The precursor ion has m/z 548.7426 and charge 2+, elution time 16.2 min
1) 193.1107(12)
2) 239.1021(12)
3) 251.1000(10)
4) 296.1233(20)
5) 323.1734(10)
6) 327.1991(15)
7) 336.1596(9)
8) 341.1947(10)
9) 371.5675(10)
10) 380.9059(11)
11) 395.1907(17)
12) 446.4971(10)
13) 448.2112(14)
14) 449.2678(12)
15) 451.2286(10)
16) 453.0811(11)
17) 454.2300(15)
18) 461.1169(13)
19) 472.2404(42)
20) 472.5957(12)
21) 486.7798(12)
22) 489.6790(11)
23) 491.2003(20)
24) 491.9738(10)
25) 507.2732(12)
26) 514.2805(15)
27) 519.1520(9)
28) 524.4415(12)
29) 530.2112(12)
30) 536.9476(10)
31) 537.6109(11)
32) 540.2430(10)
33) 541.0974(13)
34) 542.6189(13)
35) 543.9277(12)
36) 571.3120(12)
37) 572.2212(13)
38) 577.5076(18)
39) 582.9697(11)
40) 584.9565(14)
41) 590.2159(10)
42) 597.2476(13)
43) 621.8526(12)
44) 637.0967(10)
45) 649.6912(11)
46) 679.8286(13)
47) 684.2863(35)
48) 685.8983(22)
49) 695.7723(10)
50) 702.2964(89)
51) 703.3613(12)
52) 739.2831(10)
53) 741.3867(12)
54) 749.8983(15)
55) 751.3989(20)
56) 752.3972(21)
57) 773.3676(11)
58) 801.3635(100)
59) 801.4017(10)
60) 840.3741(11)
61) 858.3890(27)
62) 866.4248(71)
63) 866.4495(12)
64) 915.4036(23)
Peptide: DDDDKIVGGY (prob. 0.99)
Modifications: none
Elemental formula: C46H69N11O20
Theoretical neutral mass: 1095.4720 Da
Precursor error: -1.3 ppm
Explained intensity: 44%
Backbone bonds with an ion: 7 of 9
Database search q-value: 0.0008
Neutral mass: 1095.471 Da
Order taken from the database: K5-I6
Fragment matches: 239.1021 [y2], 296.1233 [y3], 395.1907 [y4], 751.3989 [y7], 866.4248 [y8], 461.1169 [b4], 702.2964 [b6], 801.3635 [b7], 858.3890 [b8], 915.4036 [b9], 684.2863 [b6-H2O], 840.3741 [b8-H2O], 773.3676 [a7], 472.2404 [int DDKI]

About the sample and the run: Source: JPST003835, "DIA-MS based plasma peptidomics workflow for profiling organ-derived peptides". The sample under study is from Mus musculus. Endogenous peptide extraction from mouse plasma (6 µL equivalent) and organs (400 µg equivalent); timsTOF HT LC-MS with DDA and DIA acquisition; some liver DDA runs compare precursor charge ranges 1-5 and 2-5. Experimental condition: material: pancreas; extract: endogenous peptide extract. The peptides were not produced by a protease digestion step. The mass spectrometer used for acquisition was timsTOF HT.